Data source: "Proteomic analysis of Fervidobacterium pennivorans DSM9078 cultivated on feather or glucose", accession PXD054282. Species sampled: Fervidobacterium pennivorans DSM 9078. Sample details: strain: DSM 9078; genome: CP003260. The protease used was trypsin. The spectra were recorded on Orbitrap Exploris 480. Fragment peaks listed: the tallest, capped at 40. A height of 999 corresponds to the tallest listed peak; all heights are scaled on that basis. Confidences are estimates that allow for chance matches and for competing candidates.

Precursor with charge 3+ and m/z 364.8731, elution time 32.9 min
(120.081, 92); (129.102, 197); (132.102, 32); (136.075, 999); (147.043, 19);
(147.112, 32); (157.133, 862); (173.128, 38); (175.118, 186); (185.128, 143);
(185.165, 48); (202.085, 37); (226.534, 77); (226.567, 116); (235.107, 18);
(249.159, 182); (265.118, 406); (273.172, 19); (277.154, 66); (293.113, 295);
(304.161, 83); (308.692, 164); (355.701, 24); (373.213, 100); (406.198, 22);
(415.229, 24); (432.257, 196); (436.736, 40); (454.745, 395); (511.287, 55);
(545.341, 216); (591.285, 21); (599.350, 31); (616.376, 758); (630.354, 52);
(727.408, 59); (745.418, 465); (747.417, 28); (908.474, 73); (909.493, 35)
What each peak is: 136.075 (imm(Y)), 157.133 (a2+), 175.118 (y1+), 185.128 (b2+), 249.159 (internal-LY-CO), 265.118 (internal-YE-CO), 273.172 (y4++), 277.154 (internal-LY), 293.113 (internal-YE), 304.161 (y2+), 308.692 (y5++), 373.213 (y6++), 406.198 (internal-LYE), 415.229 (y3-NH3+), 432.257 (y3+), 454.745 (y7++), 511.287 (y8++), 545.341 (y4+), 599.350 (y5-NH3+), 616.376 (y5+), 727.408 (y6-H2O+), 745.418 (y6+), 908.474 (y7+)
Assignment: ALYEALKER
ID confidence: 0.99
Not ruled out: none found
Molecular formula: C49H81N13O15
Bonds covered: 8 of 8
From protein: Lactate dehydrogenase-like oxidoreductase (Ferpe_0663, H9UB98)
Protein positions: 249-257
Taxon: Fervidobacterium pennivorans
Measured neutral mass: 1091.597 Da
Order taken from the database: none